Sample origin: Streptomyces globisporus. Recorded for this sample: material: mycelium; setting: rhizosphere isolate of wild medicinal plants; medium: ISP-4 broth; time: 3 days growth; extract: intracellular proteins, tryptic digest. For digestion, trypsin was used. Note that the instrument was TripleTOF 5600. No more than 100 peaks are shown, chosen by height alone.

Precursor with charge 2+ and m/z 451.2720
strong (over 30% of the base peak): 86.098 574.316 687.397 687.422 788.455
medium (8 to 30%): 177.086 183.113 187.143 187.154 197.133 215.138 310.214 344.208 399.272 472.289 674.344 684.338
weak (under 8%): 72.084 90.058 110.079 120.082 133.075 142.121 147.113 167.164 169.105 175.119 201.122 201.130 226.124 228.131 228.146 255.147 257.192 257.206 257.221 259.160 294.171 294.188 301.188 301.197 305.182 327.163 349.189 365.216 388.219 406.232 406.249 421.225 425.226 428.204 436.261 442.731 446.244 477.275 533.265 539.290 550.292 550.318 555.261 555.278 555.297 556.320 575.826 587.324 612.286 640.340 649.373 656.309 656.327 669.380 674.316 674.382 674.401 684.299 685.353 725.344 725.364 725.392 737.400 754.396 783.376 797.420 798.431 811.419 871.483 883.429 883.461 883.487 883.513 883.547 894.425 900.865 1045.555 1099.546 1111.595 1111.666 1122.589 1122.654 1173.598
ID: ITLPATGTK
Posterior probability: 0.99
Chemical formula: C40H72N10O13
Monoisotopic mass: 900.5280 Da
Precursor error: +1.6 ppm
Matched intensity: 46%
Bond coverage: 7 of 8
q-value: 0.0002
Protein: Peptidase S8 and S53, subtilisin, kexin, sedolisin (SGL43_05262, A0ABM9H3L1)
Taxon: Streptomyces globisporus
Observed mass: 900.529 Da
Order not fixed by the main ion series: G7-T8
Fragment ions: 86.098 -> Imm-L/I | 147.113 -> y1 | 187.143 -> a2 | 215.138 -> b2 | 305.182 -> y3 | 310.214 -> b3-H2O | 344.208 -> y7²⁺ | 388.219 -> y4-H2O | 406.232 -> y4 | 477.275 -> y5 | 556.320 -> y6-H2O | 574.316 -> y6 | 669.380 -> y7-H2O | 687.397 -> y7 | 788.455 -> y8